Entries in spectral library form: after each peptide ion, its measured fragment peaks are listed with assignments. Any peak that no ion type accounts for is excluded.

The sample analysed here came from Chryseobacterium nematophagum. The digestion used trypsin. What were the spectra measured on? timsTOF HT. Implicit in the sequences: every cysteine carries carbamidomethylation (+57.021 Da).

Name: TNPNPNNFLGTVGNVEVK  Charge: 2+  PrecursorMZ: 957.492
```
[375.222, 274] = y3
[427.195, 605] = b4
[588.335, 232] = y5
[645.359, 1262] = y6
[840.933, 612] = y16-H2O 2+
[885.462, 235] = y9-NH3
[902.494, 1567] = y9
[1012.488, 396] = b9
[1015.576, 729] = y10
[1440.695, 395] = b14
[1487.783, 916] = y14
[1681.876, 387] = y16-NH3
[1698.886, 10000] = y16
[1812.932, 414] = y17
```
Conf.: very high, 99%